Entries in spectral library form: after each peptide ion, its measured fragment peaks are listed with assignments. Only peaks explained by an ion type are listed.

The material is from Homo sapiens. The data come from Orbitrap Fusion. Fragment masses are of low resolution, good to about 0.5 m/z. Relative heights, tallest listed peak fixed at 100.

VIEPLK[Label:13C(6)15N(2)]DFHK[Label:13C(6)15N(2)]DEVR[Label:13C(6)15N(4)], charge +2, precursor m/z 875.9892
185.18 ... 41 = a2 or y1,
213.16 ... 23 = b2,
284.21 ... 18 = y2,
342.16 ... 10 = b3,
413.23 ... 18 = y3,
528.25 ... 7 = y4,
600.43 ... 15 = y9^2,
657.05 ... 7 = y10^2,
664.36 ... 9 = y5,
696.58 ... 8 = y11-18^2,
705.62 ... 100 = y11^2,
761.06 ... 49 = y12-18^2,
770.06 ... 13 = y12^2,
801.41 ... 11 = y6,
826.62 ... 7 = y13^2,
867.13 ... 10 = prec-18^2,
948.45 ... 21 = y7,
949.46 ... 12 = y7+i,
1063.45 ... 28 = y8,
1064.47 ... 17 = y8+i,
1199.58 ... 16 = y9,
1200.60 ... 10 = y9+i,
1312.70 ... 8 = y10,
1409.71 ... 32 = y11,
1410.70 ... 22 = y11+i
Est. probability: 99%

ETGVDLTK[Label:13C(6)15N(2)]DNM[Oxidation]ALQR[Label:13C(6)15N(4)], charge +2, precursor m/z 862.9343
185.14 ... 50 = y1,
231.10 ... 80 = b2,
288.18 ... 55 = b3,
484.19 ... 43 = b5-18 or b9^2,
758.38 ... 72 = y6,
798.53 ... 59 = y14^2,
853.69 ... 100 = prec-18^2,
873.34 ... 68 = y7,
1110.47 ... 66 = y9,
1338.62 ... 46 = y11
Est. probability: 99%

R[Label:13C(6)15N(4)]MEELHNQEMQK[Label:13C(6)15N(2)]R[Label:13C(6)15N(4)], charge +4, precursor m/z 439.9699
167.04 ... 20 = y1-18,
185.08 ... 76 = y1,
290.84 ... 18 = y4^2,
321.20 ... 45 = y2,
403.57 ... 37 = b6^2,
427.14 ... 45 = b3,
432.27 ... 38 = y3-17,
449.28 ... 66 = y3,
460.80 ... 100 = b7^2,
524.85 ... 59 = b8^2,
544.88 ... 18 = y8^2,
556.24 ... 77 = b4,
557.26 ... 24 = b4+i,
580.41 ... 46 = y4,
581.30 ... 17 = y4+i,
641.35 ... 27 = a5,
669.31 ... 66 = b5,
670.33 ... 26 = b5+i,
806.38 ... 20 = b6
Est. probability: 99%

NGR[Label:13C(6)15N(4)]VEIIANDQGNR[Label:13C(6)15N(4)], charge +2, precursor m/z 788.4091
185.14 ... 24 = y1,
320.14 ... 13 = b3-18,
338.11 ... 22 = b3,
484.25 ... 87 = y4,
485.20 ... 14 = y4+i,
566.21 ... 17 = b5,
679.46 ... 14 = b6,
722.41 ... 21 = y13-18^2,
779.66 ... 100 = prec-18^2,
784.35 ... 32 = y7,
792.39 ... 20 = b7,
897.36 ... 24 = y8,
1010.47 ... 22 = y9,
1092.53 ... 74 = b10,
1093.57 ... 37 = b10+i,
1139.55 ... 15 = y10,
1238.56 ... 26 = y11,
1239.57 ... 15 = y11+i
Est. probability: 99%

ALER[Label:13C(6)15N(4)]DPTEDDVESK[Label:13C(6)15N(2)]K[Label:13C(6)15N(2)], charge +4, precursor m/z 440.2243
155.09 ... 41 = y1,
157.09 ... 100 = a2,
167.07 ... 19 = b2-18,
185.13 ... 70 = b2,
273.26 ... 19 = y2-18,
291.22 ... 22 = y2,
378.31 ... 45 = y3,
489.34 ... 36 = y4-18,
507.31 ... 89 = y4,
508.27 ... 23 = y4+i,
534.23 ... 22 = y9^2,
563.35 ... 59 = y14^3,
595.30 ... 19 = b5,
721.45 ... 25 = y6,
836.43 ... 20 = y7
Est. probability: 99%

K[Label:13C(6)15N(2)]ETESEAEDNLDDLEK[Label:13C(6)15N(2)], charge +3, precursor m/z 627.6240
155.03 ... 96 = y1,
248.07 ... 41 = b2-18,
266.07 ... 68 = b2,
284.10 ... 93 = y2,
485.67 ... 41 = y8^2,
496.15 ... 45 = b4,
512.16 ... 65 = y4,
565.20 ... 58 = b5-18,
583.17 ... 45 = b5,
712.27 ... 100 = b6,
740.30 ... 72 = y6,
741.43 ... 41 = y6+i,
783.33 ... 78 = b7,
784.39 ... 51 = b7+i,
854.36 ... 44 = y7,
969.37 ... 76 = y8,
970.51 ... 43 = y8+i,
1027.34 ... 42 = b9
Est. probability: 99%